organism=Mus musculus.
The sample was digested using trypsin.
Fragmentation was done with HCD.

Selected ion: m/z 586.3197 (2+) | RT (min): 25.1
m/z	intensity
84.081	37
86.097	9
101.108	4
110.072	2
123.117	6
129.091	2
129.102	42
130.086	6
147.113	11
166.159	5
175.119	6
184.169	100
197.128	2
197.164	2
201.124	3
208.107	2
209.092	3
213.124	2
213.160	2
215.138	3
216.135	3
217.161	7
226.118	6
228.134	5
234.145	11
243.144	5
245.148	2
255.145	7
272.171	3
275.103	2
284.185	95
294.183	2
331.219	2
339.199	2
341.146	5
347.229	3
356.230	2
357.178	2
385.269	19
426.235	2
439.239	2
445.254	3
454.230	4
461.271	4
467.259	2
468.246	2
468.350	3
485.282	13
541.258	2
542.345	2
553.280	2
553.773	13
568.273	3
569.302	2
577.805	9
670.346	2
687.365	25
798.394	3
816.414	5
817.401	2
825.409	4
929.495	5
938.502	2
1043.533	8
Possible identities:
#1 KNLEPENLSK (0.99)
Mods: none
Elemental formula: C50H86N14O18
Monoisotopic mass: 1170.6245 Da
Precursor mass error: +0.3 ppm
Matched intensity: 41%
Bonds covered: 8 of 9
Protein: Microsomal triglyceride transfer protein large subunit (Mttp, O08601)
Stretches of unproven order: P5-E6
Interpreted peaks: 147.113 y1 +K, 234.145 y2 +S, 347.229 y3 +L, 461.271 y4 +N, 687.365 y6 +PE, 816.414 y7 +E, 929.495 y8 +L, 1043.533 y9 +N, 243.144 b2 +KN, 356.230 b3 +L, 825.409 b7, 938.502 b8 +L, 129.102 y1-18, 130.086 y1-17, 216.135 y2-18, 670.346 y6-17, 798.394 y7-18, 226.118 b2-17, 339.199 b3-17, 467.259 b4-18, 468.246 b4-17, 101.108 a1, 577.805 p-17(2+), 341.146 internal PEN, 357.178 internal NLE, 454.230 internal NLEP, 541.258 internal PENLS, 84.081 imm. K-17, 86.097 imm. L/I